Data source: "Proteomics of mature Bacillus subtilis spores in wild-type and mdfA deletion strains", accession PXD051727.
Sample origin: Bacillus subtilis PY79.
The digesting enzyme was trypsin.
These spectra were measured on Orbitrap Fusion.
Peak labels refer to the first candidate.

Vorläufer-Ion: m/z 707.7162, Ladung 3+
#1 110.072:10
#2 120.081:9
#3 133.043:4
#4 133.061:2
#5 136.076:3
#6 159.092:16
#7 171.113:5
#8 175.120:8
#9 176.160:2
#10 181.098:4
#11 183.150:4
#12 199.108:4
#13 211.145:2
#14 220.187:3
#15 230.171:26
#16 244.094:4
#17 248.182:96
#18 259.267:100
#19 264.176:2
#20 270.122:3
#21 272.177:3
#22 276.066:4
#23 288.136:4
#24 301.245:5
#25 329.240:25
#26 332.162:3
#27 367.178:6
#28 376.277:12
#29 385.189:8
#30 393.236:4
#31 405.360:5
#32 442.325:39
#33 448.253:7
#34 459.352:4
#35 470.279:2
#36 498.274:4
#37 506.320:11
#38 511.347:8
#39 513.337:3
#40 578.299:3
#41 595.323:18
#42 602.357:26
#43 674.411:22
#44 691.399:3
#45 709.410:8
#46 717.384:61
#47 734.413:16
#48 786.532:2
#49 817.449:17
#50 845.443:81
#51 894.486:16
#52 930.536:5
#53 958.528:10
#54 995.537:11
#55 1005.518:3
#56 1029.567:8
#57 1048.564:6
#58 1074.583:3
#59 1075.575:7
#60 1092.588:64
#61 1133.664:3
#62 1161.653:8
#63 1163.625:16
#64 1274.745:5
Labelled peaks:
m/z 845.44: b5
m/z 1092.59: y9
m/z 717.38: b4
m/z 442.33: b2
m/z 602.36: b3
m/z 230.17: tag ion
m/z 329.24: b1
m/z 595.32: y5
m/z 817.45: a5
m/z 894.49: y7
m/z 1163.63: y10
m/z 159.09: imm W
m/z 995.54: y8
m/z 958.53: b6
m/z 120.08: imm F
m/z 175.12: y1
m/z 1029.57: b7
m/z 385.19: PTW internal
m/z 448.25: y4
m/z 367.18: PTW-18 internal
m/z 301.25: a1
m/z 171.11: PT-28 internal
m/z 930.54: a6
m/z 276.07: C[+57.0215]D internal
m/z 288.14: TW internal
m/z 244.09: DQ internal
m/z 199.11: PT internal
m/z 133.04: imm C(cam)
m/z 498.27: y8^2+
m/z 181.10: PT-18 internal
m/z 1074.58: y9-18
m/z 578.30: y5-17
Top candidate: [+229.1629]-VIC[+57.0215]DQIAPTWIFTTAR
Conf.: 99%
Modified residues: a TMT 6/10/11-plex tag on the N-terminus and carbamidomethylation on C3
Molecular formula: C94[13C]4H154N23[15N]O26S
Matched intensity: 59%
Bond coverage: 12 of 15
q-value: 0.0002
Organism: Bacillus subtilis
Observed mass: 2120.127 Da